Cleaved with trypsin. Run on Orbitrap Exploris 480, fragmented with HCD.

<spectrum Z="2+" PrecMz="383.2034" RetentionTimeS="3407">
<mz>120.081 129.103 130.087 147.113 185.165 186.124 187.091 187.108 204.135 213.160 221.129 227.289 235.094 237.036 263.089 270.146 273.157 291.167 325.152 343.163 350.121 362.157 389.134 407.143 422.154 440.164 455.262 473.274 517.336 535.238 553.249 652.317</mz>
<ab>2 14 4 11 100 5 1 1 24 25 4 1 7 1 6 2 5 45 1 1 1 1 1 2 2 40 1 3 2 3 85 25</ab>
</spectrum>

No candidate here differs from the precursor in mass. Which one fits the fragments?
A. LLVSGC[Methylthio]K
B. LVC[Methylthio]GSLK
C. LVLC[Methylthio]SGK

Option C, LVLC[Methylthio]SGK. Compare the matched b and y ions: 3 for A, 5 for B and 7 for C.

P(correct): 0.99
Annotated peaks:
- 147.113: y1
- 204.135: y2
- 291.167: y3
- 440.164: y4
- 553.249: y5
- 652.317: y6
- 213.160: b2
- 129.103: y1-H2O
- 130.087: y1-NH3
- 186.124: y2-H2O
- 187.108: y2-NH3
- 273.157: y3-H2O
- 422.154: y4-H2O
- 535.238: y5-H2O
- 185.165: a2
- 235.094: int(LC[Methylthio]-CO)
- 237.036: int(C[Methylthio]S)
- 263.089: int(LC[Methylthio])
- 350.121: int(LC[Methylthio]S)
- 362.157: int(VLC[Methylthio])
- 407.143: int(LC[Methylthio]SG)